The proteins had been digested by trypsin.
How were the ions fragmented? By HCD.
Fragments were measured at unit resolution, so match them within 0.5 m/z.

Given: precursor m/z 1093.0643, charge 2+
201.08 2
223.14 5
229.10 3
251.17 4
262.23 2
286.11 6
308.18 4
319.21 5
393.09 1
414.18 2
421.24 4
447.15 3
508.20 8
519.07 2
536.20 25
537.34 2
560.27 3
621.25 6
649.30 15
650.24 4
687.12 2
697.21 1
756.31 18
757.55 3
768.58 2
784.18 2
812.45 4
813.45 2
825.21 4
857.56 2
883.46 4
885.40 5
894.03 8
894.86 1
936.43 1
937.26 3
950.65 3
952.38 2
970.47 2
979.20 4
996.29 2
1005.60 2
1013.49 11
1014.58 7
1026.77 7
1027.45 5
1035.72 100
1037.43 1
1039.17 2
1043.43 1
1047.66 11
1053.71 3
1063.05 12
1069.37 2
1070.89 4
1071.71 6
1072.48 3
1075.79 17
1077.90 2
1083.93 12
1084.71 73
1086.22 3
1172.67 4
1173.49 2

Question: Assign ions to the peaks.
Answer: 319.21 y3 +GSR; 447.15 y4 +Q; 560.27 y5 +L; 756.31 y7 +PV; 1013.49 y9 +TR; 894.03 y15 2+; 1035.72 y18 2+ +LGL; 229.10 b2 +DL; 286.11 b3 +G; 536.20 b5 +LH; 649.30 b6 +I; 812.45 b7 +Y; 883.46 b8 +A; 1043.43 b9 +C(+57.02); 201.08 a2; 508.20 a5; 621.25 a6; 1083.93 p-H2O 2+; 537.34 b5 M+1; 650.24 b6 M+1; 813.45 b7 M+1; 1014.58 y9 M+1

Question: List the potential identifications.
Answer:
1) DLGLHIYAC(+57.02)ETRPVLQGSR [very strong, 99%]

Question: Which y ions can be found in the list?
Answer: y3, y4, y5, y7, y9, y15 and y18.

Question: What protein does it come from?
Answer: Methylthioribose-1-phosphate isomerase (mtnA, O31662), residues 184 to 202.

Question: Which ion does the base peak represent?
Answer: Peak at m/z 1035.72, assigned y18 2+: the last 18 residues (LGLHIYACETRPVLQGSR), charge 2+.

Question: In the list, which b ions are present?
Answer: b2, b3, b5, b6, b7, b8 and b9.